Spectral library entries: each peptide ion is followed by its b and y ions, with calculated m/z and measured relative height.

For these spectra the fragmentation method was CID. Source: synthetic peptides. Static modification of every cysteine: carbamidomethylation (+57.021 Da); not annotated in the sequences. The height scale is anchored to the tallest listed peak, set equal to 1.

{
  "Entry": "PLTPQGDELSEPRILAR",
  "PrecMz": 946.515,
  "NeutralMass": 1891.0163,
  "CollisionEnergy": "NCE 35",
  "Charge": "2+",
  "mass": [312.192, 359.240, 409.245, 471.280, 472.324, 527.822, 537.303, 592.343, 594.325, 628.425, 649.857, 678.367, 709.352, 710.857, 725.478, 742.397, 767.399, 790.923, 823.941, 838.394, 841.447, 854.521, 859.460, 897.989, 951.478, 1038.510, 1054.637, 1167.553, 1183.679, 1298.706, 1355.728, 1420.707, 1533.791, 1580.839, 1646.875, 1717.912],
  "int": [0.04, 0.04, 0.01, 0.01, 0.07, 0.06, 0.03, 0.29, 0.03, 0.02, 0.02, 0.09, 0.31, 0.09, 1.00, 0.03, 0.02, 0.54, 0.05, 0.12, 0.25, 0.07, 0.08, 0.10, 0.02, 0.03, 0.18, 0.26, 0.60, 0.01, 0.05, 0.06, 0.02, 0.04, 0.01, 0.12],
  "ion": ["b3", "y3", "b4", "y8^2", "y4", "y9^2", "b5", "y10^2", "b6", "y5", "y11^2", "y12^2", "b7", "b13^2", "y6", "y13^2", "b14^2", "y14^2", "b15^2", "b8", "y15^2", "y7", "b16^2", "y16^2", "b9", "b10", "y9", "b11", "y10", "y11", "y12", "b13", "b14", "y14", "b15", "b16"]
}

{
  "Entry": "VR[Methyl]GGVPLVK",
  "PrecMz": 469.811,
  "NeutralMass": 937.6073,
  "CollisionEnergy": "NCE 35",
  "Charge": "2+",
  "mass": [147.113, 246.181, 270.192, 290.682, 347.224, 359.265, 396.758, 456.318, 483.304, 669.429, 693.441, 792.509],
  "int": [0.15, 0.21, 0.02, 0.30, 0.14, 0.01, 0.13, 0.19, 0.26, 0.11, 0.99, 1.00],
  "ion": ["y1", "y2", "b2", "b6^2", "b7^2", "y3", "b8^2", "y4", "b5", "y7", "b7", "b8"]
}

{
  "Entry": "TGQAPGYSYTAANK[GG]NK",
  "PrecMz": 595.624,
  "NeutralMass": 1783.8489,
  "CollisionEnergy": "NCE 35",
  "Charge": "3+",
  "mass": [261.156, 287.135, 344.690, 358.172, 380.209, 430.733, 455.225, 503.294, 512.246, 555.781, 617.337, 665.823, 675.310, 688.374, 714.349, 749.868, 759.411, 762.342, 762.857, 813.897, 819.879, 842.408, 860.458, 925.405],
  "int": [0.01, 0.09, 0.01, 0.14, 0.02, 0.03, 0.01, 0.02, 0.03, 0.05, 0.06, 0.03, 0.02, 0.07, 1.00, 0.41, 0.05, 0.03, 0.02, 0.10, 0.04, 0.06, 0.03, 0.02],
  "ion": ["y2", "b3", "y5^2", "b4", "y6^2", "y7^2", "b5", "y3", "b6", "y9^2", "y4", "y11^2", "b7", "y5", "y12^2", "y13^2", "y6", "b8", "b14^2", "y14^2", "b15^2", "y15^2", "y7", "b9"]
}

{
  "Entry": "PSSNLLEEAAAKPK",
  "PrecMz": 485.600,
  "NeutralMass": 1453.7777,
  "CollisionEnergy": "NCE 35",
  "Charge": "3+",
  "mass": [147.113, 185.092, 186.634, 244.166, 257.671, 272.124, 293.190, 357.711, 372.261, 386.167, 422.232, 443.298, 499.251, 514.335, 535.316, 585.372, 592.338, 606.317, 612.335, 635.854, 654.843, 679.370, 714.414, 741.378, 843.457, 870.420, 941.457, 1012.495, 1083.532],
  "int": [0.03, 0.12, 0.03, 0.13, 0.08, 0.03, 0.11, 0.06, 0.17, 0.06, 0.13, 0.45, 0.39, 0.58, 0.02, 0.44, 0.07, 0.08, 0.36, 0.47, 0.04, 1.00, 0.27, 0.20, 0.16, 0.21, 0.07, 0.02, 0.02],
  "ion": ["y1", "b2", "y3^2", "y2", "y5^2", "b3", "y6^2", "y7^2", "y3", "b4", "y8^2", "y4", "b5", "y5", "y10^2", "y6", "y11^2", "b12^2", "b6", "y12^2", "b13^2", "y13^2", "y7", "b7", "y8", "b8", "b9", "b10", "b11"]
}

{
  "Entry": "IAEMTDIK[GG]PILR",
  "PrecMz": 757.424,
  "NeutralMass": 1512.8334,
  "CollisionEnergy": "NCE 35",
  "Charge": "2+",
  "mass": [288.203, 314.171, 401.287, 427.285, 445.212, 484.798, 498.340, 535.322, 546.259, 600.842, 613.826, 661.286, 665.363, 670.368, 700.882, 740.478, 774.370, 853.562, 968.589, 1016.508, 1069.636, 1200.677, 1226.645, 1329.719, 1339.729],
  "int": [0.03, 0.07, 0.02, 0.05, 0.07, 0.05, 1.00, 0.03, 0.03, 0.11, 0.02, 0.16, 0.14, 0.02, 0.36, 0.64, 0.12, 0.24, 0.30, 0.37, 0.28, 0.08, 0.03, 0.03, 0.05],
  "ion": ["y2", "b3", "y3", "y6^2", "b4", "y7^2", "y4", "y8^2", "b5", "y9^2", "b10^2", "b6", "y10^2", "b11^2", "y11^2", "y5", "b7", "y6", "y7", "b8", "y8", "y9", "b10", "y10", "b11"]
}

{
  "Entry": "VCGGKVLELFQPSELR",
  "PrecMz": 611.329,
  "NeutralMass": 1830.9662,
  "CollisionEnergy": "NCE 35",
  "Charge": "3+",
  "mass": [260.106, 288.203, 301.160, 365.198, 417.246, 422.223, 438.732, 478.765, 495.274, 502.244, 504.278, 552.299, 559.796, 601.313, 616.329, 664.855, 714.397, 729.389, 758.430, 772.893, 786.941, 829.435, 843.439, 866.956, 876.457, 956.523, 989.541, 1103.592, 1118.584, 1231.650],
  "int": [0.07, 0.06, 0.14, 0.03, 0.02, 0.03, 0.06, 0.18, 0.06, 0.07, 0.06, 0.19, 0.05, 1.00, 0.07, 0.02, 0.05, 0.29, 0.02, 0.02, 0.57, 0.02, 0.10, 0.09, 0.11, 0.17, 0.02, 0.08, 0.01, 0.06],
  "ion": ["b2", "y2", "b6^2", "y6^2", "y3", "b8^2", "y7^2", "b9^2", "y8^2", "b5", "y4", "b10^2", "y9^2", "b6", "b11^2", "b12^2", "b7", "y6", "y13^2", "b14^2", "y14^2", "b15^2", "b8", "y15^2", "y7", "b9", "y8", "b10", "y9", "b11"]
}

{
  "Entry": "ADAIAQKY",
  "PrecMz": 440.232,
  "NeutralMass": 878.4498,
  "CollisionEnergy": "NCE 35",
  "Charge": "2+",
  "mass": [182.081, 187.071, 258.108, 310.176, 311.682, 347.200, 349.695, 371.193, 404.714, 509.272, 570.288, 622.356, 693.393, 698.383, 808.420],
  "int": [0.21, 0.11, 0.21, 0.13, 0.02, 0.07, 0.07, 0.33, 0.02, 1.00, 0.14, 0.22, 0.23, 0.32, 0.01],
  "ion": ["y1", "b2", "b3", "y2", "y5^2", "y6^2", "b7^2", "b4", "y7^2", "y4", "b6", "y5", "y6", "b7", "y7"]
}